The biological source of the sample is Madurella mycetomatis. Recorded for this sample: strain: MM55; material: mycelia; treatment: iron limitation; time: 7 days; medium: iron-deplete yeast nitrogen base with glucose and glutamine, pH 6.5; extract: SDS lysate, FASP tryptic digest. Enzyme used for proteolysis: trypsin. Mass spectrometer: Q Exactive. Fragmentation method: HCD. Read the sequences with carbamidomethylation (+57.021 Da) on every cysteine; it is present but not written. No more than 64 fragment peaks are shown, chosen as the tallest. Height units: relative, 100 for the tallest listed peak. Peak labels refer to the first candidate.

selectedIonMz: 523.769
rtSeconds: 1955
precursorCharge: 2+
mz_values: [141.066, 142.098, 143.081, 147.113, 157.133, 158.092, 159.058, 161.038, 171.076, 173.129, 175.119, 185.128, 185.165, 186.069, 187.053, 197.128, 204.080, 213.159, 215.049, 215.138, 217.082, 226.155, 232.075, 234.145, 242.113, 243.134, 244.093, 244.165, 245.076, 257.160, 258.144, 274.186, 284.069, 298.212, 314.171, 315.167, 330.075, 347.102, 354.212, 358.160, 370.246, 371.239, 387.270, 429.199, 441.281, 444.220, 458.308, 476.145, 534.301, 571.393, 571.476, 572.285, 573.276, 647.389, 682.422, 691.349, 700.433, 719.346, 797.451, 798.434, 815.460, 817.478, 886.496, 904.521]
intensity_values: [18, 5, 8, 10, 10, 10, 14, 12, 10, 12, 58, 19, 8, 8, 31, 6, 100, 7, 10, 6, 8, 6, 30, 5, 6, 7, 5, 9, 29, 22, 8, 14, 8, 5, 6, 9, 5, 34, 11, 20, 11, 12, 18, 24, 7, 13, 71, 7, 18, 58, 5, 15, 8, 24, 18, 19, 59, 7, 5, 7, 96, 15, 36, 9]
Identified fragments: 157.133 is internal-IA-CO, 158.092 is y1-NH3, 175.119 is y1, 185.128 is internal-IA, 185.165 is internal-LV-CO, 204.080 is a2, 213.159 is internal-LV, 215.138 is internal-EI-CO, 217.082 is internal-DE-CO, 232.075 is b2, 243.134 is internal-EI, 245.076 is internal-DE, 257.160 is y2-NH3, 274.186 is y2, 298.212 is internal-IAL, 314.171 is internal-EIA, 347.102 is b3, 358.160 is internal-DEI, 370.246 is y3-NH3, 387.270 is y3, 429.199 is internal-ADEI, 441.281 is y4-NH3, 458.308 is y4, 476.145 is b4, 571.393 is y5, 682.422 is y6-H2O, 700.433 is y6, 797.451 is y7-H2O, 798.434 is y7-NH3, 815.460 is y7, 886.496 is y8
Best hit: CADEIALVR, 99%
Calculated monoisotopic mass: 1045.5226 Da
Bond coverage: 8 of 8
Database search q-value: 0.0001
From protein: Probable aspartate--tRNA ligase, cytoplasmic (MMYC01_206512, A0A175VYV2)
Residues: 393-401
Observed mass: 1045.523 Da
Residues the ladder does not order: none